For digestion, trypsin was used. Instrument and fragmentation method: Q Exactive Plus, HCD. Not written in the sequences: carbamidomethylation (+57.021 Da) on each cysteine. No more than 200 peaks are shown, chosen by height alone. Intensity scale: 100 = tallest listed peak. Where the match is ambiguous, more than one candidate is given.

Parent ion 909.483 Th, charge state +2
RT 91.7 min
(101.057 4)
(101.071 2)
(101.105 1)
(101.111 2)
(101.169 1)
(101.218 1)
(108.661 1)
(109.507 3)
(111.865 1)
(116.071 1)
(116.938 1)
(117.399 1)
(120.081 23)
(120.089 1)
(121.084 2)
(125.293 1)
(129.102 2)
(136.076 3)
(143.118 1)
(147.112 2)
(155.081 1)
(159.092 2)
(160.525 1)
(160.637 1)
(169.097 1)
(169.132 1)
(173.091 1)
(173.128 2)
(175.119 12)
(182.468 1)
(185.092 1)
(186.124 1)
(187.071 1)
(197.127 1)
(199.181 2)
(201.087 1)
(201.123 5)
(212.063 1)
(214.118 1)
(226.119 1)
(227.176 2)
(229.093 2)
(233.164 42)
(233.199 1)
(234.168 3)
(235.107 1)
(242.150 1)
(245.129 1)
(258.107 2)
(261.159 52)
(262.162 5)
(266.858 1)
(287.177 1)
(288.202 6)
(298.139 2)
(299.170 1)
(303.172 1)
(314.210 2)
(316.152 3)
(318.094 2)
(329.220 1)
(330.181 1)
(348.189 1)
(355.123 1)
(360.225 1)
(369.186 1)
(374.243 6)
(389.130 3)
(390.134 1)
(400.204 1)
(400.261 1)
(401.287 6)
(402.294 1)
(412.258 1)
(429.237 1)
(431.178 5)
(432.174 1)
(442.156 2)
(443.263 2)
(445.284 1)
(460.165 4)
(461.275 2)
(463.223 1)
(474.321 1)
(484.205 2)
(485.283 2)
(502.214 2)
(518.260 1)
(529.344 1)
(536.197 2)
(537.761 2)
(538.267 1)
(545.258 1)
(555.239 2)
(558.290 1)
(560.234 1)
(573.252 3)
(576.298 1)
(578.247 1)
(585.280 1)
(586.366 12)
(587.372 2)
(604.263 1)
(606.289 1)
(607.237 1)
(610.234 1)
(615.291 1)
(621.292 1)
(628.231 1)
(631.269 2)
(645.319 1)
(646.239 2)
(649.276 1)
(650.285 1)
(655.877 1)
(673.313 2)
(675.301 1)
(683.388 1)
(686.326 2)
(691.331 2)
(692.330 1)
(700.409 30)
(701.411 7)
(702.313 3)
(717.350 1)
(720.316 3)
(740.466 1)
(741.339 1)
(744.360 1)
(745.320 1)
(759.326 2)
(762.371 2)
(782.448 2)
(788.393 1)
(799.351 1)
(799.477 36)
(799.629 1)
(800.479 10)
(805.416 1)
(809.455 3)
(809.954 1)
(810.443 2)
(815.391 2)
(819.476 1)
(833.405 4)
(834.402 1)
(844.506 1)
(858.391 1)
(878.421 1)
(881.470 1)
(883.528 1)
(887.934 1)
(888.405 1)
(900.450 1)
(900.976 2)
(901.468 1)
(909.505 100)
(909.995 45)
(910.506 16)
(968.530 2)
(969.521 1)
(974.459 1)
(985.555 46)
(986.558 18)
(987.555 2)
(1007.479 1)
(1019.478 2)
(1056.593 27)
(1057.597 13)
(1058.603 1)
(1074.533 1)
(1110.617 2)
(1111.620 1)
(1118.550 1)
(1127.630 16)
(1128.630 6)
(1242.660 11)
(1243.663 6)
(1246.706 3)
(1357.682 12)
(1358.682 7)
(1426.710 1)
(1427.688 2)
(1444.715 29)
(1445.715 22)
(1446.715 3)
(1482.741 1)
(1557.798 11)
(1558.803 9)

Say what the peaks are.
{"101.07": "immonium Q", "120.08": "immonium F", "121.08": "immonium F M+1", "159.09": "immonium W", "173.13": "LS-CO internal", "175.12": "y1", "186.12": "VN-CO internal", "187.07": "DA internal", "199.18": "LL-CO internal", "201.12": "LS internal", "214.12": "VN internal", "227.18": "LL internal", "233.16": "a2", "234.17": "a2 M+1", "242.15": "QI internal", "258.11": "DAA internal", "261.16": "b2", "262.16": "b2 M+1", "288.20": "y2", "298.14": "LSD-H2O internal", "299.17": "GQI internal", "314.21": "LLS internal", "316.15": "LSD internal", "318.09": "SDD internal", "374.24": "b3", "389.13": "SDDA internal", "390.13": "SDDA internal M+1", "401.29": "y3", "402.29": "y3 M+1", "431.18": "LSDD internal", "443.26": "b4-H2O", "461.28": "b4", "529.34": "y4", "558.29": "b5-H2O", "576.30": "b5", "586.37": "y5", "587.37": "y5 M+1", "673.31": "b6-H2O", "683.39": "y6-NH3", "691.33": "b6", "692.33": "b6 M+1", "700.41": "y6", "701.41": "y6 M+1", "744.36": "b7-H2O", "762.37": "b7", "782.45": "y7-NH3", "799.48": "y7", "800.48": "y7 M+1", "815.39": "b8-H2O", "833.41": "b8", "834.40": "b8 M+1", "968.53": "y8-NH3", "985.56": "y8", "986.56": "y8 M+1", "987.56": "y8 M+2", "1019.48": "b9", "1056.59": "y9", "1057.60": "y9 M+1", "1058.60": "y9 M+2", "1118.55": "b10", "1127.63": "y10", "1128.63": "y10 M+1", "1242.66": "y11", "1243.66": "y11 M+1", "1357.68": "y12", "1358.68": "y12 M+1", "1426.71": "y13-H2O", "1427.69": "y13-NH3", "1444.72": "y13", "1445.72": "y13 M+1", "1446.72": "y13 M+2", "1557.80": "y14", "1558.80": "y14 M+1"}

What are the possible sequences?
FLLSDDAAWVNGQILR
Est. probability: 99%
Close rivals: none found

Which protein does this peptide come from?
Ketoreductase domain-containing protein (AXG93_4321s1010, A0A176VRR1), residues 234 to 249 (shared; other genes: 1).

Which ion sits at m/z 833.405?
m/z 833.405: b8, the first 8 residues (FLLSDDAA), charge 1+.